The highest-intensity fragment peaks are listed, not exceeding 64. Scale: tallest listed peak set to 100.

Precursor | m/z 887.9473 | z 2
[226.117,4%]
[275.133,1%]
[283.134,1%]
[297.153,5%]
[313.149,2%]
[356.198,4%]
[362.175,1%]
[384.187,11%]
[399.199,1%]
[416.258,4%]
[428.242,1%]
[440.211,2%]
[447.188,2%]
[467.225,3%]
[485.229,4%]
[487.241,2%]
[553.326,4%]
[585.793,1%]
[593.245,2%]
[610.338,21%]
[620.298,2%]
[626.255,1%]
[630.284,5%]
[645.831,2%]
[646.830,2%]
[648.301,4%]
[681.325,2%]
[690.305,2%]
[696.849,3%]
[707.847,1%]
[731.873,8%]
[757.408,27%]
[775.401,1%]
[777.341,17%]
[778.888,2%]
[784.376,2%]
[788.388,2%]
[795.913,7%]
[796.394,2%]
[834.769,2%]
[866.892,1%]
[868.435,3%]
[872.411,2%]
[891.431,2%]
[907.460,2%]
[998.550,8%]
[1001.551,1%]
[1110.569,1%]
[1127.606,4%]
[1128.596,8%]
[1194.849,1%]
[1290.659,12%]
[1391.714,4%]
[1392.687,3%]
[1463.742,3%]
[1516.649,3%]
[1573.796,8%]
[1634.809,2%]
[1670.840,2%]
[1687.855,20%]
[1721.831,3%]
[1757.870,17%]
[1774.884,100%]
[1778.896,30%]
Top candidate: SPQATYEIQFGHLQR
Estimated probability: 0.99
Formula: C79H119N23O24
Monoisotopic mass: 1773.8798 Da
Mass error: +0.1 ppm
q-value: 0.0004
Protein match: Alpha-mannosidase 2C1 (Man2c1, Q91W89)
Organism: Mus musculus
Observed mass: 1773.880 Da
Residues whose order the peaks leave open: I8-Q9, L13-R15
Fragment matches: {"416.258": "y3", "553.326": "y4", "610.338": "y5", "757.408": "y6", "998.550": "y8", "1127.606": "y9", "1290.659": "y10", "645.831": "y10^2", "1391.714": "y11", "731.873": "y12^2", "795.913": "y13^2", "1687.855": "y14", "313.149": "b3", "384.187": "b4", "485.229": "b5", "648.301": "b6", "777.341": "b7", "868.435": "y7-NH3", "1110.569": "y9-NH3", "1573.796": "y13-NH3", "1670.840": "y14-NH3", "467.225": "b5-H2O", "630.284": "b6-H2O", "872.411": "b8-H2O", "620.298": "a6", "1774.884": "prec", "226.117": "PQ internal", "297.153": "PQA internal", "690.305": "PQATYE internal"}

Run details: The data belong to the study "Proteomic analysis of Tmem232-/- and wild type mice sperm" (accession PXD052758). Species: Mus musculus. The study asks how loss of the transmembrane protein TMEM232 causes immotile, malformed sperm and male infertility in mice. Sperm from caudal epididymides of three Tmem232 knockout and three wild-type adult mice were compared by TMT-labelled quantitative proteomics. The sample: material: sperm from caudal epididymis; time: 8 weeks old; multiplexed genotypes: Tmem232 knockout and wild type. Digestion enzyme: trypsin. Measurements were performed with timsTOF Pro as the instrument. Multiply charged fragments may be listed at their singly charged m/z, since the data were charge-deconvoluted.